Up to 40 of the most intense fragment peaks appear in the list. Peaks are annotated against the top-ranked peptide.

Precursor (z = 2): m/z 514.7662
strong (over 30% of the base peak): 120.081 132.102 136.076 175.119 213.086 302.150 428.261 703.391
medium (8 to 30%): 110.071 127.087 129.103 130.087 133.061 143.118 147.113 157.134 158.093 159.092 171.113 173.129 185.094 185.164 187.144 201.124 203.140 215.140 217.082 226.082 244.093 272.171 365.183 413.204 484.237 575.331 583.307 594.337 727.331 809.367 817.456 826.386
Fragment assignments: 132.102 is y1 +L, 203.140 is y2 +A, 171.113 is b2 +IG, 484.237 is b5 +PSE, 583.307 is b6 +V, 826.386 is b8 +EN, 809.367 is b8-NH3, 143.118 is a2, 413.204 is int(PSEV)
Assignment: IGPSEVENAL 99%
Modified residues: none; Molecular formula: C44H73N11O17; Mass error: -0.7 ppm; Backbone bonds with an ion: 5 of 9; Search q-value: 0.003; Measured neutral mass: 1027.518 Da

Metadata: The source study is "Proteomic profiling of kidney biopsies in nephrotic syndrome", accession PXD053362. Derived from Homo sapiens. Sample details: material: laser-microdissected kidney biopsy tissue (FFPE); clinical group: idiopathic nephrotic syndrome. The proteins had been digested by trypsin. The spectra come from Orbitrap Exploris 480, and fragmentation was by HCD.